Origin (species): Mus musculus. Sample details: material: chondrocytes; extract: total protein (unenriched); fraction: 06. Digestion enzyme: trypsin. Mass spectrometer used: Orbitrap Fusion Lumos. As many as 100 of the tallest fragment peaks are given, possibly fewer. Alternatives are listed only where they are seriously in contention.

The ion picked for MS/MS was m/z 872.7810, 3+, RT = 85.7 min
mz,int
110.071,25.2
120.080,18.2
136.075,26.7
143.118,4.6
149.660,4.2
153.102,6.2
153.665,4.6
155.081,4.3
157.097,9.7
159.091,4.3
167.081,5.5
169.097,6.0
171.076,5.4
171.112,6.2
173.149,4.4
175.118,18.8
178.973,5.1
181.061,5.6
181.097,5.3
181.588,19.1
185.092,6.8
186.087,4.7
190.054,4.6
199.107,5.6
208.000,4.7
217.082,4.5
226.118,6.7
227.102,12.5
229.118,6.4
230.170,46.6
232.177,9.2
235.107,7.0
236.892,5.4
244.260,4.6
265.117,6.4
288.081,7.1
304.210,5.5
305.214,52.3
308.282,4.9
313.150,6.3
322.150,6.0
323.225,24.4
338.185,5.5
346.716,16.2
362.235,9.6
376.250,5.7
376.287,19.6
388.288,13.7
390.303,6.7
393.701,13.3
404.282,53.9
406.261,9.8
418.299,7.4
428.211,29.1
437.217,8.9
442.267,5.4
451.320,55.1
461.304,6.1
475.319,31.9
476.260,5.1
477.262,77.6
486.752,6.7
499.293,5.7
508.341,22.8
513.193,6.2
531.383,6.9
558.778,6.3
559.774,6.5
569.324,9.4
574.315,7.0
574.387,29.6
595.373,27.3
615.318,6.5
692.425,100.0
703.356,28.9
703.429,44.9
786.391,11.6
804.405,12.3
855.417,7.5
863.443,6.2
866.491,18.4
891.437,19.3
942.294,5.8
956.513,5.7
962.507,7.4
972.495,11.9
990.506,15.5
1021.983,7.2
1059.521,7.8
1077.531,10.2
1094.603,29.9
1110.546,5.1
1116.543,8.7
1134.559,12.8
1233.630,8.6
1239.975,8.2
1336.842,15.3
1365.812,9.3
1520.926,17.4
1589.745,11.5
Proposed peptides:
1) [+304.2071]-GDPETSVSGVGDDFSGLPSGK[+304.2071] 0.99
Modified residues: a TMTpro tag on the N-terminus and a TMTpro tag on K21
Formula: C100[13C]14H180N24[15N]4O41
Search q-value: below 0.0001
Species: Mus musculus
Measured neutral mass: 2615.321 Da
Order not shown by the fragments: G11-L17
Interpreted peaks:
| m/z | ion |
|---|---|
| 120.080 | imm F |
| 288.081 | int GDD |
| 305.214 | cleaved tag |
| 346.716 | y4²⁺ |
| 362.235 | b1 |
| 451.320 | y1 |
| 477.262 | b2 |
| 508.341 | y2 |
| 574.315 | b3 |
| 595.373 | y3 |
| 692.425 | y4 |
| 703.356 | b4 |
| 786.391 | b5-H2O |
| 804.405 | b5 |
| 863.443 | a6 |
| 891.437 | b6 |
| 962.507 | a7 |
| 972.495 | b7-H2O |
| 990.506 | b7 |
| 1059.521 | b8-H2O |
| 1077.531 | b8 |
| 1116.543 | b9-H2O |
| 1134.559 | b9 |
| 1233.630 | b10 |